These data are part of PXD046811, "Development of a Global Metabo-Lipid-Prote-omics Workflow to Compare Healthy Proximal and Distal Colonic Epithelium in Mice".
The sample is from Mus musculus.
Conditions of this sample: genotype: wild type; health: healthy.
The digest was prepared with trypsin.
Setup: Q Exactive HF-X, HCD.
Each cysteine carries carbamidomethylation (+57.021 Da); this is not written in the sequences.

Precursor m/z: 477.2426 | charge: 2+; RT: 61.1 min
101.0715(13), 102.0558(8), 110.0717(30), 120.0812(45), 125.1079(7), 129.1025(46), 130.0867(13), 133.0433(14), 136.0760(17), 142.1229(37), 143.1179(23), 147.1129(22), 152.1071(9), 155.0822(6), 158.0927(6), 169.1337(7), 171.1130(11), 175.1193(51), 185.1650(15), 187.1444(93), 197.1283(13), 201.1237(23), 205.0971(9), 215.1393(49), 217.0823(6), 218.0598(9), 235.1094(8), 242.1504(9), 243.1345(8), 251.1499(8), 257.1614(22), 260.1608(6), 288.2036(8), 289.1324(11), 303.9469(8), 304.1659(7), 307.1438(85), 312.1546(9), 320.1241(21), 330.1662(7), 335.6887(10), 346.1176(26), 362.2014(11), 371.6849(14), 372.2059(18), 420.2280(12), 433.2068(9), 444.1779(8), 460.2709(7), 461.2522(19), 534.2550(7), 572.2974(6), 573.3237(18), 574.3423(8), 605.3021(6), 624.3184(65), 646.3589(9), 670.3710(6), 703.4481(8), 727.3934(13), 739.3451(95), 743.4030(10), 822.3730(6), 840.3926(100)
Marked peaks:
m/z 147.11: y1 +K
m/z 307.14: y2 +C
m/z 420.23: y3 +L
m/z 624.32: y5 +FG
m/z 739.35: y6 +D
m/z 840.39: y7 +T
m/z 215.14: b2 +IT
m/z 330.17: b3 +D
m/z 534.26: b5 +FG
m/z 129.10: y1-H2O
m/z 130.09: y1-NH3
m/z 289.13: y2-H2O
m/z 197.13: b2-H2O
m/z 312.15: b3-H2O
m/z 187.14: a2
m/z 143.12: GL-CO internal
m/z 171.11: GL internal
m/z 205.10: FG internal
m/z 217.08: TD internal
m/z 320.12: DFG internal
m/z 433.21: DFGL internal
m/z 120.08: imm. F
m/z 133.04: imm. C(cam)
First choice: ITDFGLCK
Estimated confidence: 0.95
Formula: C42H68N10O13S
Share of listed intensity explained: 59%
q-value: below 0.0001
Stretches of unproven order: F4-G5